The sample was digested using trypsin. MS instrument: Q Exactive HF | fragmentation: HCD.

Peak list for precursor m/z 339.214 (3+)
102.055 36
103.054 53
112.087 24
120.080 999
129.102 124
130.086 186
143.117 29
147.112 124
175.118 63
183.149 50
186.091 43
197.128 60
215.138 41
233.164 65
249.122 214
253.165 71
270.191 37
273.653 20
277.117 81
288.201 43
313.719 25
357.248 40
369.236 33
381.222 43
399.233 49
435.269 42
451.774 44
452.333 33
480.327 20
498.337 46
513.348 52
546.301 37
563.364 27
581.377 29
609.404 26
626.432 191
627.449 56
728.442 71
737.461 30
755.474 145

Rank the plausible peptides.
IFEIRPIK
Est. probability: 0.99

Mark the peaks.
147.11 y(1), 357.25 y(3), 513.35 y(4), 626.43 y(5), 313.72 y(5)++, 755.47 y(6), 451.77 y(7)++, 129.10 y(1)-H2O, 130.09 y(1)-NH3, 609.40 y(5)-NH3, 737.46 y(6)-H2O, 369.24 y(6)-H2O++, 233.16 a(2), 249.12 int. FE-CO, 270.19 int. IR, 277.12 int. FE, 381.22 int. EIR-H2O, 399.23 int. EIR, 480.33 int. IRPI, 546.30 int. FEIR, 102.06 immonium E, 112.09 immonium R-NH3, 120.08 immonium F

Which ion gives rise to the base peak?
The signal at m/z 120.080 is annotated immonium F: the immonium ion of phenylalanine.